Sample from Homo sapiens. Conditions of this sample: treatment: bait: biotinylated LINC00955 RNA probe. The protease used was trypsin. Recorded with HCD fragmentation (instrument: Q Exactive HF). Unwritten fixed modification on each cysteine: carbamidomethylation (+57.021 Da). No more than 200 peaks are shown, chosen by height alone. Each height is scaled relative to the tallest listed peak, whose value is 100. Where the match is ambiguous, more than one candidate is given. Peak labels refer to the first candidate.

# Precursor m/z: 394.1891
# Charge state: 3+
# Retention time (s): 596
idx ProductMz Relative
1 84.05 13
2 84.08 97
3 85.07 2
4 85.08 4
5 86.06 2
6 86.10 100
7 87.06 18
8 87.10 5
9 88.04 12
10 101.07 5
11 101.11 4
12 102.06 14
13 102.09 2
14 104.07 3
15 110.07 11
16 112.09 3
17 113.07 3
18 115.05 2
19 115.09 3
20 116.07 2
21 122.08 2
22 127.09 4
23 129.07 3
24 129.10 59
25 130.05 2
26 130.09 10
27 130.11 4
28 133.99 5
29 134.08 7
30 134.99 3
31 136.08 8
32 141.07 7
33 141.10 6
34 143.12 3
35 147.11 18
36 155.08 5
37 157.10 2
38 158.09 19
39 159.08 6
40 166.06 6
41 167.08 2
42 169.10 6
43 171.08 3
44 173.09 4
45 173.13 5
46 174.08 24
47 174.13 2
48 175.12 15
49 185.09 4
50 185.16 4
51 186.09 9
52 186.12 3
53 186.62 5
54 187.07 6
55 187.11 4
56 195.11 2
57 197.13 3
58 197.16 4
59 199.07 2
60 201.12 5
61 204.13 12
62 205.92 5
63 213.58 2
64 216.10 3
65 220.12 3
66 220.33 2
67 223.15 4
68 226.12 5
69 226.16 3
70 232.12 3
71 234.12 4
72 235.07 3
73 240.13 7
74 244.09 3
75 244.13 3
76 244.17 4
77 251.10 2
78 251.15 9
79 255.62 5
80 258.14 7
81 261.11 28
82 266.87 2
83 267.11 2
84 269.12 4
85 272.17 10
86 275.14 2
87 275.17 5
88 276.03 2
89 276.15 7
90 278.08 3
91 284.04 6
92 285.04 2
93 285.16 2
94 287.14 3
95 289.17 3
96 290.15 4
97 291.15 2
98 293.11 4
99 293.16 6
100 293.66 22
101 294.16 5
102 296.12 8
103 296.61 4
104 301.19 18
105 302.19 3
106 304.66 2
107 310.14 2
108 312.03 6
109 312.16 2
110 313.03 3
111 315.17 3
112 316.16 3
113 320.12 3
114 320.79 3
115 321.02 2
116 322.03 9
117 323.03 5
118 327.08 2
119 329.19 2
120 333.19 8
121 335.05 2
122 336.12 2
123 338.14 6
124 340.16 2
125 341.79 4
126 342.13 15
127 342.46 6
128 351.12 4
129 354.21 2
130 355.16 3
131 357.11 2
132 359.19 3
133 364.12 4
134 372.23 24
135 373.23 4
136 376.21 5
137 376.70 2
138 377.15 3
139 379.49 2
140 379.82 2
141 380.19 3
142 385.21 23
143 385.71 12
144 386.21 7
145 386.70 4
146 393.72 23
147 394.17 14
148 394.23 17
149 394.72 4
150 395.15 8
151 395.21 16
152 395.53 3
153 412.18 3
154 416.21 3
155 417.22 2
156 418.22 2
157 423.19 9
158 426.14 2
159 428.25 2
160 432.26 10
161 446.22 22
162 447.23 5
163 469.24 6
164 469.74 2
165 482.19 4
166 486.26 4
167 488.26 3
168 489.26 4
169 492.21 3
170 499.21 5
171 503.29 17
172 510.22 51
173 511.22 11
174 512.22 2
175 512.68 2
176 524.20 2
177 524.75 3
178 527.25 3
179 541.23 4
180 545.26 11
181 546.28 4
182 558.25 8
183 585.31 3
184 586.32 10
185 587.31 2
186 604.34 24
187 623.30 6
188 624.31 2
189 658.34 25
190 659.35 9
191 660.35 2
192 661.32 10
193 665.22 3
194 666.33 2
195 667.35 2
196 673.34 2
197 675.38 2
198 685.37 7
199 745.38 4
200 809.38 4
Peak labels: {"86.10": "imm. L/I", "84.08": "imm. K-NH3", "129.10": "y1-H2O+", "510.22": "y4+", "446.22": "y4-CH4SO+", "87.06": "a1+", "147.11": "y1+", "102.06": "imm. E", "84.05": "imm. E-H2O", "511.22": "y4+ iso1", "130.09": "y1-NH3+", "423.19": "y3+", "558.25": "b5+", "258.14": "y2-H2O+", "276.15": "y2+", "623.30": "y5+", "469.24": "y8++", "87.10": "imm. L/I iso1", "447.23": "y4-CH4SO+ iso1", "255.62": "y4++", "809.38": "y7+", "101.11": "imm. K", "130.11": "y1-H2O+ iso1", "85.08": "imm. K-NH3 iso1", "541.23": "b5-NH3+", "364.12": "int SM[+15.9949]E", "355.16": "b3-NH3+", "216.10": "a2+", "359.19": "y3-CH4SO+", "492.21": "y4-H2O+", "244.09": "b2+", "524.75": "y9-H2O++", "315.17": "int EKG", "412.18": "b4-NH3+", "624.31": "y5+ iso1", "312.16": "y5++", "469.74": "y8++ iso1", "428.25": "int KGEI"}
Interpretation: NEKGEISM[+15.9949]EK [high]
Mods: oxidation on M8 | Formula: C47H81N13O20S | Precursor mass error: +1.1 ppm | Matched intensity: 36% | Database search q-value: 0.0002 | Protein: Microfibrillar-associated protein 1 (MFAP1, P55081) | Position in protein: 24-33 | Measured neutral mass: 1179.545 Da
Likely also present: KLEDGPK, charge 2, m/z 393.72; its peaks: y2+ 244.17, y3+ 301.19, y4+ 416.21, b4+ 486.26, y5+ 545.26, y6+ 658.34